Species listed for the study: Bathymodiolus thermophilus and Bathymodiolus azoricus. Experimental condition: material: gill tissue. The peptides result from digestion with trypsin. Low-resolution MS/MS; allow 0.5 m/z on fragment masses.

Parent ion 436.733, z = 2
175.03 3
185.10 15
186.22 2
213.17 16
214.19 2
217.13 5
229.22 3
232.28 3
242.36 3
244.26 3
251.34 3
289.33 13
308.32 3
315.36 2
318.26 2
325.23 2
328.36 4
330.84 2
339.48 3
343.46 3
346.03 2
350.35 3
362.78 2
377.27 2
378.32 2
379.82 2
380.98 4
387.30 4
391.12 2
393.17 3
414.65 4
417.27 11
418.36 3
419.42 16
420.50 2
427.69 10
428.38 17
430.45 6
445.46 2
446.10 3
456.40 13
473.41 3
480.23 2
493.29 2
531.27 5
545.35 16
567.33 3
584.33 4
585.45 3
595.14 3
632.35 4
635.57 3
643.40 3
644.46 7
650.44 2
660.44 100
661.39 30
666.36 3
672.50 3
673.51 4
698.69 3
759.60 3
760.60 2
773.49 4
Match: VIDGAQGGR [0.99]
Elemental formula: C35H61N13O13
Calculated monoisotopic mass: 871.4512 Da
Share of listed intensity explained: 59%
Bonds covered: 6 of 8
Observed mass: 871.451 Da
Residues the ladder does not order: G4-A5, G8-R9
Annotated peaks:
232.28 → y2
289.33 → y3
417.27 → y4
545.35 → y6
660.44 → y7
773.49 → y8
213.17 → b2
328.36 → b3
456.40 → b5
584.33 → b6
643.40 → y7-NH3
567.33 → b6-NH3
185.10 → a2
427.69 → precursor-H2O(2+)
418.36 → y4 isotope
661.39 → y7 isotope